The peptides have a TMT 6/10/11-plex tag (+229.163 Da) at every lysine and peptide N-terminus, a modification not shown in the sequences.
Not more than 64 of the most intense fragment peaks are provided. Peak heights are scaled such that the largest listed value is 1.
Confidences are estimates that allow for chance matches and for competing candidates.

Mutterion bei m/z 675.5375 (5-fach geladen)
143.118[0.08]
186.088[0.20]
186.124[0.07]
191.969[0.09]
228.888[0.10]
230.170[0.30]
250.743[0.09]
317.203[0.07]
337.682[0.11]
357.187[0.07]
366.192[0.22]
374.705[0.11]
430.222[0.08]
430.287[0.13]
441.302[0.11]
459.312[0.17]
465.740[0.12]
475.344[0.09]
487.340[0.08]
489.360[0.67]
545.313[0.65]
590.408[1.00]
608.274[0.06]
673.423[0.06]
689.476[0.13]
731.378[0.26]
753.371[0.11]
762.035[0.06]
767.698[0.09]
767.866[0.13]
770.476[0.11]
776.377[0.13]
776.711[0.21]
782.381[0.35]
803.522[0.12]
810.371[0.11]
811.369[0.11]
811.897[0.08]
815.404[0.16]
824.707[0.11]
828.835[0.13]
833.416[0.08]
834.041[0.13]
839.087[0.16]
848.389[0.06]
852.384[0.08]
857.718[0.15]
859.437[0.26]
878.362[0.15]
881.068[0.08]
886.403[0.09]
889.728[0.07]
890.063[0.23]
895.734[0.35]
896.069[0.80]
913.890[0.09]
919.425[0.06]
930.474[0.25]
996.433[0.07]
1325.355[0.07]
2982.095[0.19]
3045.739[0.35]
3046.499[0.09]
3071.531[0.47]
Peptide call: SLDEGQAVSYDVEQSDRGPQAANVTKL + a calcium ion in place of two protons (+37.947 Da) (site open) 0.40
Observed mass: 3372.651 Da
Identified fragments: 230.17 [intact tag], 317.20 [b1+], 430.29 [b2+], 489.36 [y2+], 545.31 [b3+], 590.41 [y3+], 689.48 [y4+], 731.38 [b5+], 753.37 [y18+++], 782.38 [y19+++], 803.52 [y5+], 815.40 [y20+++], 839.09 [y21+++], 859.44 [b6+], 930.47 [b7+]

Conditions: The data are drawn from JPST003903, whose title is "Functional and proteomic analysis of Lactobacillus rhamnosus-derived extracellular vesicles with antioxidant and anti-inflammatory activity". The sample derives from Lacticaseibacillus rhamnosus. Sample details: strain: BS-Pro-8 (KCTC 15876BP); material: bacterial vesicles (extracellular vesicles and cell-derived vesicles, pooled); method: TMT 6-plex, nano-LC C18, Orbitrap Exploris 480; tmt channels: extracellular vesicles and cell-derived vesicles. Peptides were generated by digestion with trypsin. The peptide ions were fragmented by HCD.